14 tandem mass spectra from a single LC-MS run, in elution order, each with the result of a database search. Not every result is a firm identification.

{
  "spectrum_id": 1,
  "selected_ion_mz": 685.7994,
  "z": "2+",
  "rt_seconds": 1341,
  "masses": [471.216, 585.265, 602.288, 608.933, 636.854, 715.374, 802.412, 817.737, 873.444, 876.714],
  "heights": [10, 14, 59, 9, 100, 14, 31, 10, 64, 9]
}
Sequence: S(ph)SGSVASLPQSDR
Certainty: very low
Other possibilities: SSGS(ph)VASLPQSDR, very low; SS(ph)GSVASLPQSDR, very low
Matched peaks under the best match: y5 (602.29), y6 (715.37), y7 (802.41), y8 (873.44), y5-NH3 (585.27), b6-H3PO4 (471.22)

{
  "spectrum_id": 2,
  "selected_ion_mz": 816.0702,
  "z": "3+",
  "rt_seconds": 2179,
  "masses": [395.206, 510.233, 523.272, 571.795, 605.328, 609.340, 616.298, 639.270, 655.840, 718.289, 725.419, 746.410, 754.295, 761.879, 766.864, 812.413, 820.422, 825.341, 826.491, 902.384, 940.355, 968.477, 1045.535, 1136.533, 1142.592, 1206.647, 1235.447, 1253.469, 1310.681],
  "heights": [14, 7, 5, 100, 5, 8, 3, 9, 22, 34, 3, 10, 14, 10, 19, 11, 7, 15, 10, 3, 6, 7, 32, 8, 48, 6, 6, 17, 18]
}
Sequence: AKS(ph)ELTLTPDPAPPMAHSPLHR
Certainty: low
Other possibilities: AKSELT(ph)LTPDPAPPMAHSPLHR, very low; AKSELTLT(ph)PDPAPPMAHSPLHR, very low
Matched peaks under the best match: y5 (609.34), y6 (746.41), y9 (1045.54), y9++ (523.27), y10 (1142.59), y10++ (571.80), y12 (1310.68), y12++ (655.84), y14++ (761.88), y15++ (812.41), b10 (1136.53), b7-H3PO4 (725.42), b12-H3PO4 (1206.65)

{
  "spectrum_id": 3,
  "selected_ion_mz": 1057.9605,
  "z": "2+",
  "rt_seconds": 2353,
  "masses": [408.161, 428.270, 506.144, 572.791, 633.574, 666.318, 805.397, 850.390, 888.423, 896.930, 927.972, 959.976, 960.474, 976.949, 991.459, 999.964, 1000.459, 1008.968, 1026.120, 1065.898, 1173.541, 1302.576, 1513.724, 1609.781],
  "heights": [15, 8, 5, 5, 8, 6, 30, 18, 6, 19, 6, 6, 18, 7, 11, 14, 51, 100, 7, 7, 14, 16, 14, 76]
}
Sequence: HS(ph)SNPPLESHVGWVMDSR
Certainty: very low
Other possibilities: HSS(ph)NPPLESHVGWVMDSR, very low
Matched peaks under the best match: y7 (850.39), y10 (1173.54), y11 (1302.58), y14 (1609.78), y14++ (805.40), b4 (506.14), y16-H2O++ (896.93), b4-H3PO4 (408.16), precursor-H3PO4++ (1008.97)

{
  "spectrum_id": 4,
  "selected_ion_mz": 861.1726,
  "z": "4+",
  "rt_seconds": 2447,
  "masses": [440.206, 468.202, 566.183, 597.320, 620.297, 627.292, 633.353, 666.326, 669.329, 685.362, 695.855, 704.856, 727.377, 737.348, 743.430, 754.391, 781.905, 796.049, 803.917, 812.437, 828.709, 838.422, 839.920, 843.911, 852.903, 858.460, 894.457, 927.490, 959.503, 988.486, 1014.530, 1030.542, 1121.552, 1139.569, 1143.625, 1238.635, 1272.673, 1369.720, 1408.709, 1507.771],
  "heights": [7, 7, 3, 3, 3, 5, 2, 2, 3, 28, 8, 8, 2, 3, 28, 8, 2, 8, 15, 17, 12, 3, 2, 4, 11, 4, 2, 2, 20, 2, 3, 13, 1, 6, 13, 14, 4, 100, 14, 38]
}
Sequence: SDS(ph)PVPTAPTSGGPKPSTASAVPELATDPELEKK
Certainty: medium
Other possibilities: S(ph)DSPVPTAPTSGGPKPSTASAVPELATDPELEKK, very low
Matched peaks under the best match: y6 (743.43), y7 (858.46), y8 (959.50), y9 (1030.54), y10 (1143.63), y11 (1272.67), y12 (1369.72), y12++ (685.36), b5 (566.18), b8-H3PO4 (737.35), int PELEK (597.32)

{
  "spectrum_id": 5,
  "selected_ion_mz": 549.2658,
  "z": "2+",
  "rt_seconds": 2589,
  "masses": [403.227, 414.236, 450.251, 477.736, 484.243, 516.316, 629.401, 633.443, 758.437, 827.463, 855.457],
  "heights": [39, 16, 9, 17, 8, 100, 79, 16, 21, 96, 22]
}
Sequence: TAS(ph)ELLLDR
Certainty: high
Other possibilities: none found
Matched peaks: y3 (403.23), y4 (516.32), y5 (629.40), y6 (758.44), y7-H3PO4 (827.46), y7-H3PO4++ (414.24), b5-H3PO4 (484.24)

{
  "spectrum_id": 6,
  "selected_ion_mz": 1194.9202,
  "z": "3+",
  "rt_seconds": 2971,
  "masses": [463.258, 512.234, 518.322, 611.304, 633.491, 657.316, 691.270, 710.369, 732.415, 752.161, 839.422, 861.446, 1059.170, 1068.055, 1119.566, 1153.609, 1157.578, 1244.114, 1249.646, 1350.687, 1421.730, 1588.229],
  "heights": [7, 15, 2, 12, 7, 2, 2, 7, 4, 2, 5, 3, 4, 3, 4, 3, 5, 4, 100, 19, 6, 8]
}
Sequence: T(ph)LDAEVVEKPAKEETVVENATPDYAAGLVSTQK
Certainty: fairly high
Other possibilities: none found
Matched peaks: y4 (463.26), y7 (732.42), y12 (1249.65), y13 (1350.69), y14 (1421.73), b5-H3PO4 (512.23), b6-H3PO4 (611.30), b6-H2O (691.27), b7-H3PO4 (710.37), b8-H3PO4 (839.42), b16-H3PO4++ (861.45), b20-H3PO4++ (1068.06)

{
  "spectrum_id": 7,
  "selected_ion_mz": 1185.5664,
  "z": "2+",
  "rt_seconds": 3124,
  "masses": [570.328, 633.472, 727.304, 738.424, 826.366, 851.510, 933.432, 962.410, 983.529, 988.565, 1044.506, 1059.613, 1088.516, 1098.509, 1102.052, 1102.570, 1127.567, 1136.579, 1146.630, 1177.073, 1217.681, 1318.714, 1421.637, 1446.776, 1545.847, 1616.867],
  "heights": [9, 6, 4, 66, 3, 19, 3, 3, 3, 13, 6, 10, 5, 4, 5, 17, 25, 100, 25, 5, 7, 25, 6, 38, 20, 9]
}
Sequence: S(ph)PTMEQAVQTASAHLPAPAAVGR
Certainty: fairly high
Other possibilities: SPT(ph)MEQAVQTASAHLPAPAAVGR, very low
Matched peaks under the best match: y6 (570.33), y8 (738.42), y9 (851.51), y10 (988.57), y11 (1059.61), y12 (1146.63), y13 (1217.68), y14 (1318.71), y15 (1446.78), y16 (1545.85), y17 (1616.87), y22++ (1102.05), b22++ (1098.51), b7-H3PO4 (727.30), b8-H3PO4 (826.37), b14-H3PO4 (1421.64), precursor-H3PO4++ (1136.58), precursor-NH3++ (1177.07)

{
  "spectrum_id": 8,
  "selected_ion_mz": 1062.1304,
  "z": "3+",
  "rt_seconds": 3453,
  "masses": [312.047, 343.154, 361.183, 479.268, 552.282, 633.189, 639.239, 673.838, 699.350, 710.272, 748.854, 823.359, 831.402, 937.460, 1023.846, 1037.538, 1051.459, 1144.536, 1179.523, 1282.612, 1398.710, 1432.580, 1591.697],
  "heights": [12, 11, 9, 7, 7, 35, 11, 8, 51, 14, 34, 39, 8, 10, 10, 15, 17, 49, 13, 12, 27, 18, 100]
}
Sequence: HEDEQALLDQNSQT(ph)PPPS(ph)PFSVQAFNK
Certainty: low
Other possibilities: HEDEQALLDQNS(ph)QTPPPS(ph)PFSVQAFNK, low
Matched peaks under the best match: y4 (479.27), y9 (1037.54), b5 (639.24), b6 (710.27), b7 (823.36), b9 (1051.46), b10 (1179.52), b14-H3PO4 (1591.70)

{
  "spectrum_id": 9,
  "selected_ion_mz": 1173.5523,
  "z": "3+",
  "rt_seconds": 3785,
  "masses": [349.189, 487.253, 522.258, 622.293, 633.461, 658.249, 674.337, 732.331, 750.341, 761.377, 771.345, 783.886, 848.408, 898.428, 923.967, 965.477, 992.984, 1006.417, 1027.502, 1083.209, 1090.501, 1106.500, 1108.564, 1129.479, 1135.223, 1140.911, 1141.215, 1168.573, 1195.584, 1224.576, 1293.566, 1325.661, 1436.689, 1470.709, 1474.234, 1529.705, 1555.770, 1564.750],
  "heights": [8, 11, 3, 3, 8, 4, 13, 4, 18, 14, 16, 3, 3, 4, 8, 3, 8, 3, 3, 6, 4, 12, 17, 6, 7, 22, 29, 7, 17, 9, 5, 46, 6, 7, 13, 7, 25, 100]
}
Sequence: SS(ph)HYGGSLPNVNQIGSGLAEFQSPLHSPLDSSR
Certainty: very low
Other possibilities: S(ph)SHYGGSLPNVNQIGSGLAEFQSPLHSPLDSSR, very low; SSHYGGS(ph)LPNVNQIGSGLAEFQSPLHSPLDSSR, very low
Matched peaks under the best match: y3 (349.19), y6 (674.34), y7 (761.38), y8 (898.43), y10 (1108.56), y11 (1195.58), y13 (1470.71), y19++ (992.98), y25++ (1325.66), y29-NH3++ (1474.23), y30-NH3++ (1555.77), b7-H3PO4 (658.25), b8-H3PO4 (771.35), b14-H3PO4 (1436.69), precursor-H3PO4+++ (1140.91)

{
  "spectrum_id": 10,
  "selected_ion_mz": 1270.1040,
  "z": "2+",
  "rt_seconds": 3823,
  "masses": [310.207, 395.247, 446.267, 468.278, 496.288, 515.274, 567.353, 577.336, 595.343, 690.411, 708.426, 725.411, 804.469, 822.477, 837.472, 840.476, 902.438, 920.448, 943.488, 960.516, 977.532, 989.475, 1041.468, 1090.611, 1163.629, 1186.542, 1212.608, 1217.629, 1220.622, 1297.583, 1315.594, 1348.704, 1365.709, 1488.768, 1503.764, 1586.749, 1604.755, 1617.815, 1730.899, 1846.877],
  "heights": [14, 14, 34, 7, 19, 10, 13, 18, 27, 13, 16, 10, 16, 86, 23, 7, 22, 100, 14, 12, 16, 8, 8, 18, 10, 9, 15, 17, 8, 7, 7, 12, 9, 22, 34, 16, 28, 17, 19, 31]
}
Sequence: TPSPLVLEGTIEQSS(ph)PPLS(ph)PTTK
Certainty: fairly high
Other possibilities: none found
Matched peaks: y4 (446.27), y8 (920.45), b6 (595.34), b7 (708.43), b8 (837.47), b13 (1365.71), y5-H3PO4 (515.27), y7-H3PO4 (725.41), y8-H3PO4 (822.48), y8-H2O (902.44), y9-H3PO4 (989.48), y15-H3PO4 (1604.76), y17-H3PO4 (1846.88), b6-H2O (577.34), b7-H2O (690.41), b10-H2O (977.53), b11-H2O (1090.61), b13-NH3 (1348.70), a6 (567.35)

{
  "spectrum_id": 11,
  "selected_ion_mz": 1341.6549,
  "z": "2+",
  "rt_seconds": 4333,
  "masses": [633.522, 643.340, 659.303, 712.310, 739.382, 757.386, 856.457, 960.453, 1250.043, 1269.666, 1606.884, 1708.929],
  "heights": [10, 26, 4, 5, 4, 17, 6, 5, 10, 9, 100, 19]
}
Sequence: SSGTASSVAFT(ph)PLQGLEIVNPQAAEK
Certainty: very low
Other possibilities: SSGTASS(ph)VAFTPLQGLEIVNPQAAEK, very low; SSGTAS(ph)SVAFTPLQGLEIVNPQAAEK, very low; S(ph)SGTASSVAFTPLQGLEIVNPQAAEK, very low
Matched peaks under the best match: y6 (643.34), y7 (757.39), y8 (856.46), y15 (1606.88), y7-H2O (739.38), b8-H2O (659.30)

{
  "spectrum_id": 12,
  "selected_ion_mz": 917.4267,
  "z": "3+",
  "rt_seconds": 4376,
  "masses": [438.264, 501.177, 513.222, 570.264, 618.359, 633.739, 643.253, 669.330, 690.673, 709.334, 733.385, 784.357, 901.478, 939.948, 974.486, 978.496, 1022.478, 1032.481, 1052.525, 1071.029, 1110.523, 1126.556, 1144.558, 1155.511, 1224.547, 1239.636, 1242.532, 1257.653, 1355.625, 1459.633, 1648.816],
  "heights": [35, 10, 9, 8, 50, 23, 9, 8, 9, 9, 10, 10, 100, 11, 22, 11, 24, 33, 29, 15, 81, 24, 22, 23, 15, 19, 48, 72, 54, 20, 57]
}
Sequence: SESGGLGVSMVEYVLSSS(ph)PADKLDSR
Certainty: fairly high
Other possibilities: SESGGLGVSMVEYVLSS(ph)SPADKLDSR, very low
Matched peaks under the best match: y5 (618.36), y6 (733.39), y8 (901.48), y10 (1155.51), y11 (1242.53), y12 (1355.63), y18++ (1032.48), y20++ (1110.52), y11-H3PO4 (1144.56), y12-H3PO4 (1257.65), y15-H3PO4 (1648.82), b8-H2O (669.33)

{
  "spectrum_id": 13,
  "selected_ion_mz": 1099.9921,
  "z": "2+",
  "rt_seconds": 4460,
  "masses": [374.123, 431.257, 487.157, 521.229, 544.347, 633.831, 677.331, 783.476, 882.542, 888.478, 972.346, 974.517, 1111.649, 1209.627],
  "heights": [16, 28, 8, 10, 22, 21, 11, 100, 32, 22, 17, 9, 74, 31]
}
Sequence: EDEMEENLTQVGS(ph)ILGNLK
Certainty: fairly high
Other possibilities: none found
Matched peaks: y4 (431.26), y5 (544.35), y11 (1209.63), b3 (374.12), y8-H3PO4 (783.48), y9-H3PO4 (882.54), y11-H3PO4 (1111.65), b4-H2O (487.16), b8-H2O (972.35)

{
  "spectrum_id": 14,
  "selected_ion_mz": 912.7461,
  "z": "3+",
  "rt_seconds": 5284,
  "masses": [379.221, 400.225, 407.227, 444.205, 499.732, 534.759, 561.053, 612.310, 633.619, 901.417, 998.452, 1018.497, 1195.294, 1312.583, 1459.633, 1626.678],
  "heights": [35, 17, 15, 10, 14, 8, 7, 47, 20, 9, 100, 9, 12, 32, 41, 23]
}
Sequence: (pyro)-QIS(ph)ISEPQAFLFGQEPSSDPDGAPR
Certainty: low
Other possibilities: (pyro)-QISIS(ph)EPQAFLFGQEPSSDPDGAPR, very low
Matched peaks under the best match: y4 (400.23), y6 (612.31), y9 (901.42), y10 (998.45), y10++ (499.73), y13 (1312.58), y14 (1459.63), b4-H3PO4 (407.23)

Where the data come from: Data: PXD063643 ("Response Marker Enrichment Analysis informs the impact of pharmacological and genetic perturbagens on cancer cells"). Derived from Homo sapiens. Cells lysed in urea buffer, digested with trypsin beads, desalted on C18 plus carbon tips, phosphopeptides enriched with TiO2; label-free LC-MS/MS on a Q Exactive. Enzymatic digestion was performed using trypsin. The spectra were recorded on Q Exactive.